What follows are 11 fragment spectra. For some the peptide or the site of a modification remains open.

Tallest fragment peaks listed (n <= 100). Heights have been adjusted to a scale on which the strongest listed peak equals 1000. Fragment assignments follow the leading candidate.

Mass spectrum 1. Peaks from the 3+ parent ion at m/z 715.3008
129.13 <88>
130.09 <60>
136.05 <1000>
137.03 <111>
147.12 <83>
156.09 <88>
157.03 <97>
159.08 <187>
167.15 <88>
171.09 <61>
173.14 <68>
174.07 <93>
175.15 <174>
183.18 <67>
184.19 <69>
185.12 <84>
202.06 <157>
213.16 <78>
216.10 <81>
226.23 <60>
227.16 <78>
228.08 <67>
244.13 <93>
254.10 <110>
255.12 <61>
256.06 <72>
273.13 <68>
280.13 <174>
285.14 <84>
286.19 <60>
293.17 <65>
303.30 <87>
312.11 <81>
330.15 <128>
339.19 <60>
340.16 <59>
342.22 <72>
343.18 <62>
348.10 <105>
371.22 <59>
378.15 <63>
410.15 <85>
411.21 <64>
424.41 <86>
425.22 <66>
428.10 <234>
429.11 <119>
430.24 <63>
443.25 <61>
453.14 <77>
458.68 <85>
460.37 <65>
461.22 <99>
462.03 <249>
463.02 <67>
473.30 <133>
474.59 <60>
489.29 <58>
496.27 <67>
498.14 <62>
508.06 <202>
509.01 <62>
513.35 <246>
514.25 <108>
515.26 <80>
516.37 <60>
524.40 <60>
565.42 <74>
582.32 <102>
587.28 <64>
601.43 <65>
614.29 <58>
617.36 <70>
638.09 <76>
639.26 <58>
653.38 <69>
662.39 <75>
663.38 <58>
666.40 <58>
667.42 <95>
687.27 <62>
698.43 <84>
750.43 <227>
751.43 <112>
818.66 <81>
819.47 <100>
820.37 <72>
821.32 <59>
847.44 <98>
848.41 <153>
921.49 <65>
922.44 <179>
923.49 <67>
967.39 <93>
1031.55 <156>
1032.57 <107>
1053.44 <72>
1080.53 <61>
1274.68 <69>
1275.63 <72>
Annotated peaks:
y1 +R	175.15
y2 +Q	303.30
y4 +PL	513.35
y6 +AS(ph)	751.43
y7 +P	848.41
y8^2 +P	473.30
y10^2 +DS(ph)	614.29
b2 +NS	202.06
b3 +A	273.13
b4 +G	330.15
b18^2	921.49
y2-18	285.14
y5-98	582.32
y5-18	662.39
y6-98	653.38
y7-98	750.43
y8-98	847.44
y8-98^2	424.41
y10-98^2	565.42
y11-18^2	698.43
b2-18	184.19
b2-17	185.12
b4-18	312.11
a2	174.07
imm. W	159.08
y4 isotope	514.25
Likeliest peptide: NSAGGTSVGWDS(ph)PPAS(ph)PLQR
Confidence in the match: 90%
Not ruled out: NSAGGTS(ph)VGWDSPPAS(ph)PLQR 5%
These differ only in where the modification sits.

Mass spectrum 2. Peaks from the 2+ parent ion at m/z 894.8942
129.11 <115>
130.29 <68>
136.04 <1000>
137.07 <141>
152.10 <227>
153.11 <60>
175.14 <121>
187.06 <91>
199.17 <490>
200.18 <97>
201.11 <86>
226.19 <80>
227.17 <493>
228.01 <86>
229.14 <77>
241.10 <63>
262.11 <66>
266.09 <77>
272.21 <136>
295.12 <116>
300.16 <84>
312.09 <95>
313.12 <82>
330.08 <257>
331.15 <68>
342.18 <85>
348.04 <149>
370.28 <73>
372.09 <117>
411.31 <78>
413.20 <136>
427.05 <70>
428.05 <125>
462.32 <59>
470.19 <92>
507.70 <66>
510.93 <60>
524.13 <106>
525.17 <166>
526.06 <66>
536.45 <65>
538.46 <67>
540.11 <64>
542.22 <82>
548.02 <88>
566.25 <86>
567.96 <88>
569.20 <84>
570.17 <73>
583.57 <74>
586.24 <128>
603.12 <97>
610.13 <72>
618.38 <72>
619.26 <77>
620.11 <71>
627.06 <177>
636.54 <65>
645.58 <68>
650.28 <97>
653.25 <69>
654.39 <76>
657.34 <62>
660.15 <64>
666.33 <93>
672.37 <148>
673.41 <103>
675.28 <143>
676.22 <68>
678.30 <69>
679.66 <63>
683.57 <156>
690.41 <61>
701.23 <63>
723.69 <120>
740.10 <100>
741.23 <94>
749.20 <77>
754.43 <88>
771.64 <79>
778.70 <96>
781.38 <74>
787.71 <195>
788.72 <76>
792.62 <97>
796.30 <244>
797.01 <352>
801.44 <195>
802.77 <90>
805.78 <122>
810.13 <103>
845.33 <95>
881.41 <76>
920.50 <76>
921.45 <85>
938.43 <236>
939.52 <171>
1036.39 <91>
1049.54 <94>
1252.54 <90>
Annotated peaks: -
Likeliest peptide: no peptide assigned

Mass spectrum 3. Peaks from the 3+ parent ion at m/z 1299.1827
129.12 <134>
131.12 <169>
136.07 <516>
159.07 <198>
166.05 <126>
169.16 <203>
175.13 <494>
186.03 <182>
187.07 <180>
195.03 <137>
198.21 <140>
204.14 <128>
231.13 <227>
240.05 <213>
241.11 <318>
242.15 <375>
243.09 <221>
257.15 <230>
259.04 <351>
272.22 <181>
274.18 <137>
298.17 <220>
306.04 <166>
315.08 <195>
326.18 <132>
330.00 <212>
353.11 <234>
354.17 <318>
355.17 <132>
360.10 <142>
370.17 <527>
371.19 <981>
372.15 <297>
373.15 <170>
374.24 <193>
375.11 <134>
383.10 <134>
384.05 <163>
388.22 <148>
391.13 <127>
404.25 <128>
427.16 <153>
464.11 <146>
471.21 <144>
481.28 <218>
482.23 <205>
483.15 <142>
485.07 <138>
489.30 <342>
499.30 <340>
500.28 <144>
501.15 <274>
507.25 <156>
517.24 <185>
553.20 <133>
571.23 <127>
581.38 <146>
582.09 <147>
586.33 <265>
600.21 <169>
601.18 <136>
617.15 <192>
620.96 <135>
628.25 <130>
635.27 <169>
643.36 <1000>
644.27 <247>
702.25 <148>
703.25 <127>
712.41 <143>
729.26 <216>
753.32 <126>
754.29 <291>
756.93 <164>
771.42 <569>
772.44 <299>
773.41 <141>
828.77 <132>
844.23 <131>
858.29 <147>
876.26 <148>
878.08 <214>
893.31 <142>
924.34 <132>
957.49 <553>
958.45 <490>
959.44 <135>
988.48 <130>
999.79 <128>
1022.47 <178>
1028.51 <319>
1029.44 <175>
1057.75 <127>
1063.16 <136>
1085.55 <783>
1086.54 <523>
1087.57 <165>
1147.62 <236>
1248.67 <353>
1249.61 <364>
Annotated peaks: -
Likeliest peptide: unidentified

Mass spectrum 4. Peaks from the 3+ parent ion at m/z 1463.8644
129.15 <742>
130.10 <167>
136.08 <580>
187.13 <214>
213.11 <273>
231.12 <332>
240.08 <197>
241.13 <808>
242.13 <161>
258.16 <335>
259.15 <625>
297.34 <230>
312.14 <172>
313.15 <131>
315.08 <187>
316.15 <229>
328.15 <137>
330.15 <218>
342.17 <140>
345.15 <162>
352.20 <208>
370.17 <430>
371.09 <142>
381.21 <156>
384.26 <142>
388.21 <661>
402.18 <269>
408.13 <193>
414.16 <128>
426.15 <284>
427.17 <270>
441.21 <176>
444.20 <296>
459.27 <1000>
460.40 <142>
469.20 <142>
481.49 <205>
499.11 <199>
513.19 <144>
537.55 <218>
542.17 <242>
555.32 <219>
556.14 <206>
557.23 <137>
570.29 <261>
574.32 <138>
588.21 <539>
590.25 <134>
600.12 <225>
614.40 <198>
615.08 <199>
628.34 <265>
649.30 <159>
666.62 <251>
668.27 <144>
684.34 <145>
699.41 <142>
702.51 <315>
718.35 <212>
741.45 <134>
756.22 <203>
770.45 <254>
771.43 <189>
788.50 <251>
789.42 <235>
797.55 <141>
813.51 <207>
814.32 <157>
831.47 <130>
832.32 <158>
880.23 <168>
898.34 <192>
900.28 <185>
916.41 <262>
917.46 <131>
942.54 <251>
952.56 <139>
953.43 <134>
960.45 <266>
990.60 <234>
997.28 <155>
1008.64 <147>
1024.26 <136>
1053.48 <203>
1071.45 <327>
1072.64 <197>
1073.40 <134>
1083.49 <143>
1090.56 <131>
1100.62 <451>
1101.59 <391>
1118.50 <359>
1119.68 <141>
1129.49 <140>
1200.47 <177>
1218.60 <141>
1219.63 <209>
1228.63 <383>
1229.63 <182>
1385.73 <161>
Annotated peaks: -
Likeliest peptide: no reliable match

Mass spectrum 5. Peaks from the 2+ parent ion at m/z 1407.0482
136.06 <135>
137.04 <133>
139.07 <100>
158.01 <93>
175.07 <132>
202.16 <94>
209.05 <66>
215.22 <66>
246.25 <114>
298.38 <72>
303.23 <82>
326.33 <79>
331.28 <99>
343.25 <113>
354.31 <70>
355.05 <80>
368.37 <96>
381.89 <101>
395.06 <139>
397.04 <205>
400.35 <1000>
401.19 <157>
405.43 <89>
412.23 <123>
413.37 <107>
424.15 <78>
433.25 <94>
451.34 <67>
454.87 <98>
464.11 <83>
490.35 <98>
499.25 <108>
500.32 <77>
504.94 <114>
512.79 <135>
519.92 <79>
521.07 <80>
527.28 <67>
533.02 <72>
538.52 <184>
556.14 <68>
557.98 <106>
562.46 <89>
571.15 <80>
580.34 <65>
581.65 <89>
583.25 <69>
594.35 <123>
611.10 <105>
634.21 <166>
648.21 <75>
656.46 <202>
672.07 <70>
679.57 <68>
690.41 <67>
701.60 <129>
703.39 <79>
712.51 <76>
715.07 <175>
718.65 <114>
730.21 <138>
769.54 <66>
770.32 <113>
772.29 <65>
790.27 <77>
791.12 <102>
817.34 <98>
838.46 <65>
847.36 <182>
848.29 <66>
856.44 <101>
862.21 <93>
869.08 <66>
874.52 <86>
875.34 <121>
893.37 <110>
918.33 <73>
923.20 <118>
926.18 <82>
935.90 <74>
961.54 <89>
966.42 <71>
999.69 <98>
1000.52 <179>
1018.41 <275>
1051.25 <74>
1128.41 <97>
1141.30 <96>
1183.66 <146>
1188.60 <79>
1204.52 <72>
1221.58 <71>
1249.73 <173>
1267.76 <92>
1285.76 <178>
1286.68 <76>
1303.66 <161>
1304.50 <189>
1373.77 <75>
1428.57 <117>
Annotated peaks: -
Likeliest peptide: no reliable match

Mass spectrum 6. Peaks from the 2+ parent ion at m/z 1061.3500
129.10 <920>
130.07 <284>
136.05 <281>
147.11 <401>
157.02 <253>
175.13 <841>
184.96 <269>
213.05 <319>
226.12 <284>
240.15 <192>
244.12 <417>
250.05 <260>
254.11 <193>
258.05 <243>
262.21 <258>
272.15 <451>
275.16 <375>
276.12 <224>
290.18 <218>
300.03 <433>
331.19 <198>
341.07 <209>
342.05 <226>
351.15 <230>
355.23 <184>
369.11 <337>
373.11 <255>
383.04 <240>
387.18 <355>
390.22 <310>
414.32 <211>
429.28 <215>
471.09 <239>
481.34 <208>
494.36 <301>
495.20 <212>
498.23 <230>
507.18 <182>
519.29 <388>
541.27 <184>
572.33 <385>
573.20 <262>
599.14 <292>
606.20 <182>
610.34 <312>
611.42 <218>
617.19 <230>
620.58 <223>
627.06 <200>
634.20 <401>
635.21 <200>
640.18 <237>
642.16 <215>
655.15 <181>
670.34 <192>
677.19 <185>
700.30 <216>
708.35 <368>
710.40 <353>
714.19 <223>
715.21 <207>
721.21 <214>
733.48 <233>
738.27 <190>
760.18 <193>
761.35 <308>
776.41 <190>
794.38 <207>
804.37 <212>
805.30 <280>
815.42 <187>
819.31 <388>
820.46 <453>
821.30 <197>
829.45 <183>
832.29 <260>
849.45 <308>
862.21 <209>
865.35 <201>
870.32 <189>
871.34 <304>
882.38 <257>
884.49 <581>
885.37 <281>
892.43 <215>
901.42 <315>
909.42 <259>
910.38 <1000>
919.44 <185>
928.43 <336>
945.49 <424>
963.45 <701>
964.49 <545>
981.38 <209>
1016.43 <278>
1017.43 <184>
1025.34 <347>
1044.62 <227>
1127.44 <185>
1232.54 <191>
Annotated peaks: -
Likeliest peptide: no reliable match

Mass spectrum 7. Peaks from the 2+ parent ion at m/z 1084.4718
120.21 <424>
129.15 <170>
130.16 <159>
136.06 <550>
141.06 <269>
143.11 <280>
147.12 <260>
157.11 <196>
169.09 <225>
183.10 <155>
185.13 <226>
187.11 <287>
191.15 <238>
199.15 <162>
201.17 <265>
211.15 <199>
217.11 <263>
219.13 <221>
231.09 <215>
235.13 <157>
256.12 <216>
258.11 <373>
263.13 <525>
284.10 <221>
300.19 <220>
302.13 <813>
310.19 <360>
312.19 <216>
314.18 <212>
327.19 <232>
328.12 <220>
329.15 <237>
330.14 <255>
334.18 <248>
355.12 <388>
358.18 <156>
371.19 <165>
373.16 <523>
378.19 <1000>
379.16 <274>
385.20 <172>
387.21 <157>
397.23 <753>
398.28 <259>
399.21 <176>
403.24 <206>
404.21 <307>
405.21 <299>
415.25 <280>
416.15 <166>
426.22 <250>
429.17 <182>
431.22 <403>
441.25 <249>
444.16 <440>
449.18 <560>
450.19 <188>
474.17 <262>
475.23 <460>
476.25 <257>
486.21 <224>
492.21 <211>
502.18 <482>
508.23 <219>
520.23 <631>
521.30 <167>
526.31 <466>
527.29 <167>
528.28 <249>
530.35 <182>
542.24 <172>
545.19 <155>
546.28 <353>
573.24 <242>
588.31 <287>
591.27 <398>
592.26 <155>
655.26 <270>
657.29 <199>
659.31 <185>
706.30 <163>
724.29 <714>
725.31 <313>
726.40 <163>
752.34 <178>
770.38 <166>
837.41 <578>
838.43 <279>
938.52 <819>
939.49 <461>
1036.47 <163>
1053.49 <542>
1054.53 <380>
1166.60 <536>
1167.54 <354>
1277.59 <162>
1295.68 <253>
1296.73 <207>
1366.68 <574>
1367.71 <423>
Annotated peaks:
y1 +K	147.12
y2 +Y	310.19
y3 +S	397.23
y4 +E	526.31
y5 +E	655.26
y8 +TLS(ph)	1036.47
b2 +AA	143.11
b5 +FDD	520.23
b6 +A	591.27
y1-18	129.15
y4-18	508.23
y6-98	724.29
y7-98	837.41
y8-98	938.52
y9-98	1053.49
y10-98	1166.60
y11-98	1295.68
y12-98	1366.68
b4-18	387.21
b5-18	502.18
b6-18	573.24
a5	492.21
imm. F	120.21
imm. Y	136.06
y3 isotope	398.28
b5 isotope	521.30
y4 isotope	527.29
b6 isotope	592.26
y6-98 isotope	725.31
y7-98 isotope	838.43
y8-98 isotope	939.49
y9-98 isotope	1054.53
y10-98 isotope	1167.54
y11-98 isotope	1296.73
y12-98 isotope	1367.71
Likeliest peptide: AAFDDAIAELDTLS(ph)EESYK
Confidence in the match: 90%
Not ruled out: AAFDDAIAELDT(ph)LSEESYK 10%
These differ only in where the modification sits.

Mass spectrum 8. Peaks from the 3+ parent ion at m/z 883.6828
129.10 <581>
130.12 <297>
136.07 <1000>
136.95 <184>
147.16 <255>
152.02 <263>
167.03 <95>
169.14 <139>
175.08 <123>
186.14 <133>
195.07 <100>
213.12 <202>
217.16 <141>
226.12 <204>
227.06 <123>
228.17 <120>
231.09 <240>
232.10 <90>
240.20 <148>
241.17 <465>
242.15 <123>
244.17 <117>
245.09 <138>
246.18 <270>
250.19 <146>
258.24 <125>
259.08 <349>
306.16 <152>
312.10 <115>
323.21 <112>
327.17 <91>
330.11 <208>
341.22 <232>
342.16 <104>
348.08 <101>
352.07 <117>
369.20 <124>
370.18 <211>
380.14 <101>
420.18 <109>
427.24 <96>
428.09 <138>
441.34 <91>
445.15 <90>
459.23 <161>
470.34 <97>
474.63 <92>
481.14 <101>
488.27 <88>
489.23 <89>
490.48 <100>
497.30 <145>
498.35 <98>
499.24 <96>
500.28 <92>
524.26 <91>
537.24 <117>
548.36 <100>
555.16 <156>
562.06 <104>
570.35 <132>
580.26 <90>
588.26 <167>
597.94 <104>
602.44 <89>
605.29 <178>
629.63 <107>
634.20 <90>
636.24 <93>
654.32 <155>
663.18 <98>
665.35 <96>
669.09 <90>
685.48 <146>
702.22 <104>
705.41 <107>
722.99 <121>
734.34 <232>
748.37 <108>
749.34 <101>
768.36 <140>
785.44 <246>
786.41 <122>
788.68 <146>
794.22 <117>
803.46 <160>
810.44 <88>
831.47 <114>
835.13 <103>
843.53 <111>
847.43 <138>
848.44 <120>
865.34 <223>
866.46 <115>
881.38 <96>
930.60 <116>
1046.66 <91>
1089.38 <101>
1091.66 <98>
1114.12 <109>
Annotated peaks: -
Likeliest peptide: no confident match

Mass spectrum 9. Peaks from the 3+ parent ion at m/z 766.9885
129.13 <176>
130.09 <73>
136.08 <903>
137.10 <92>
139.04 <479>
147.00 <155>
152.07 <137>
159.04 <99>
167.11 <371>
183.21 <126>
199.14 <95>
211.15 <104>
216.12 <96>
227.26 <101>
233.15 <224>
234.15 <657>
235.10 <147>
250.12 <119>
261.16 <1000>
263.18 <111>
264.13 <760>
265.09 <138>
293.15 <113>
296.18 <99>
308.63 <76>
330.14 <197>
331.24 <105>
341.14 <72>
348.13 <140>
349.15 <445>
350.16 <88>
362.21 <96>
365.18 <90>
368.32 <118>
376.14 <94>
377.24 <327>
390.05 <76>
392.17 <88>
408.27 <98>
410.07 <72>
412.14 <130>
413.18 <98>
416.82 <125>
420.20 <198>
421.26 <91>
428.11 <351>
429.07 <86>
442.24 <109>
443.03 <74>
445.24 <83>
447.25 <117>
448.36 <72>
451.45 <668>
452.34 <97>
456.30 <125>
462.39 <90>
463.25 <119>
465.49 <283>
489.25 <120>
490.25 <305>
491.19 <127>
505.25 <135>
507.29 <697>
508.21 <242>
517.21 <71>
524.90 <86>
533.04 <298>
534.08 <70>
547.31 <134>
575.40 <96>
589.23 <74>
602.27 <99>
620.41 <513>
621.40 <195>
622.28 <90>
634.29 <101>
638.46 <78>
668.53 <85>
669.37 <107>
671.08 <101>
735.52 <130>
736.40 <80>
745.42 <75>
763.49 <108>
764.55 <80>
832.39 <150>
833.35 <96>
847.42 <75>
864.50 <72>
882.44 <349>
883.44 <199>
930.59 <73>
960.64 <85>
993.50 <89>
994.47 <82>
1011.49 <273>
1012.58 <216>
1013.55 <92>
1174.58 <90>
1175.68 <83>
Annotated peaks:
y1 +K	147.00
y2 +S	234.15
y3 +D	349.15
y4 +A	420.20
y5 +S	507.29
y6 +L	620.41
y8 +DF	882.44
y9 +E	1011.49
y10 +Y	1174.58
b3 +S(ph)PP	362.21
y1-18	129.13
y2-18	216.12
y5-18	489.25
y9-18	993.50
y13-98^2	735.52
y15-18^2	847.42
b2-98	167.11
b3-98	264.13
b4-98	377.24
b6-98	547.31
b7-98	634.29
b8-98	763.49
a4	447.25
b5-98 or y5-17	490.25
imm. Y	136.08
y3 isotope	350.16
y5 isotope	508.21
y6 isotope	621.40
y8 isotope	883.44
y9 isotope	1012.58
y10 isotope	1175.68
Likeliest peptide: S(ph)PPLLGSES(ph)PYEDFLSADSK
Confidence in the match: 85%
Not ruled out: SPPLLGS(ph)ES(ph)PYEDFLSADSK 15%
These differ only in where the modification sits.

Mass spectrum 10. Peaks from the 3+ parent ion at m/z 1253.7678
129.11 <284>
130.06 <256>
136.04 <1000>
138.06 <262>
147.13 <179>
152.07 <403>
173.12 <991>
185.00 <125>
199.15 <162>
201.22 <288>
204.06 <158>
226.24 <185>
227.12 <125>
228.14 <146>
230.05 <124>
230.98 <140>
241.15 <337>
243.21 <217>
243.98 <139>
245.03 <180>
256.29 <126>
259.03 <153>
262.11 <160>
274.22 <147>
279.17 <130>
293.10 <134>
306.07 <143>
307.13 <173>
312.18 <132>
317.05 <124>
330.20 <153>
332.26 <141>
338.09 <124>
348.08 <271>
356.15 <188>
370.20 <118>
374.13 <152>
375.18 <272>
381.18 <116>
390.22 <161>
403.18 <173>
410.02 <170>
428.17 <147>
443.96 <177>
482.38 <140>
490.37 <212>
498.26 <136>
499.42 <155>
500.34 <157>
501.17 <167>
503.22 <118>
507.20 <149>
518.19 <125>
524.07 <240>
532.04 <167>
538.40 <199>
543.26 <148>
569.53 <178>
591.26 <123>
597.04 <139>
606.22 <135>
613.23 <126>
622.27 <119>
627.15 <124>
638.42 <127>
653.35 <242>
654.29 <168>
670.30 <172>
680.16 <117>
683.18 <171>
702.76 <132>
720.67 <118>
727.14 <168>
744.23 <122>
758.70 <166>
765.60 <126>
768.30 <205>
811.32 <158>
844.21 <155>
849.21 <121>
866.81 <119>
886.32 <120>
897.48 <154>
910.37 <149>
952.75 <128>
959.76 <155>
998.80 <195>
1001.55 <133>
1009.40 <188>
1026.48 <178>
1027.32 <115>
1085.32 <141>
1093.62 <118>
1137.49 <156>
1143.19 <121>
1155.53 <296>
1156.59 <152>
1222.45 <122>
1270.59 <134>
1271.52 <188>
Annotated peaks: -
Likeliest peptide: not identified

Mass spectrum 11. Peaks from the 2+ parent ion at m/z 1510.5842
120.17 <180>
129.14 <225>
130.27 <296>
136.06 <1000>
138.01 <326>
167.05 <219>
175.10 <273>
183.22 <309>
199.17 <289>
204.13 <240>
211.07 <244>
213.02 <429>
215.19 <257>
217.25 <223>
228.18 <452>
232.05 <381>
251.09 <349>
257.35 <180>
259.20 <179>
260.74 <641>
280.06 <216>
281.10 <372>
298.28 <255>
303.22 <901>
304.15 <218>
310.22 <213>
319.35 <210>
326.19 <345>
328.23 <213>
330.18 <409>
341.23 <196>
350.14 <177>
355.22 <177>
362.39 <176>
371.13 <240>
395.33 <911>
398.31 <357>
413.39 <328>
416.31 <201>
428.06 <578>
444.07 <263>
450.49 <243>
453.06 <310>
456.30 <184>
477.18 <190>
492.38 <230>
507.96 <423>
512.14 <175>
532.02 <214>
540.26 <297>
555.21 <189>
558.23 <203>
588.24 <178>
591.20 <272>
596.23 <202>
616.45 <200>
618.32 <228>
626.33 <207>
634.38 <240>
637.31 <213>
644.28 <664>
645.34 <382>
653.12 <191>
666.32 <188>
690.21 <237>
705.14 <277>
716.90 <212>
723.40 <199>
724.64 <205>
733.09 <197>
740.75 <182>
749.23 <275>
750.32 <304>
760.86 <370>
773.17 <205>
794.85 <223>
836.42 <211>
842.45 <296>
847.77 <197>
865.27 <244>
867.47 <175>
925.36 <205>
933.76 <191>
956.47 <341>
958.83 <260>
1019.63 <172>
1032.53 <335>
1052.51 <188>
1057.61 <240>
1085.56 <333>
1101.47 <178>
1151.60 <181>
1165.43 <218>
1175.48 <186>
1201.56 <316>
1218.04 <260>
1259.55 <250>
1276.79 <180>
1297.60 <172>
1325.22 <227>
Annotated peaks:
y1 +R	175.10
y2 +G	232.05
y3 +A	303.22
y6 +PED	644.28
b2 +DP	213.02
b3 +L	326.19
b4 +S	413.39
b6 +YF	723.40
b10	1085.56
b12 +SS	1259.55
y6-18	626.33
y8-98	842.45
y9-98	956.47
y10-18	1165.43
b5-18	558.23
a3	298.28
a10	1057.61
imm. F	120.17
imm. Y	136.06
Likeliest peptide: DPLSYFAAYGSSSSDSSDENS(ph)EPEDAGR
Confidence in the match: 85%
Not ruled out: DPLSYFAAYGSSSSDSS(ph)DENSEPEDAGR 5%
These differ only in where the modification sits.

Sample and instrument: Sample source (organism): Mus musculus. Instrument used: Orbitrap Fusion Lumos. Fragment m/z values are accurate only to about 0.5.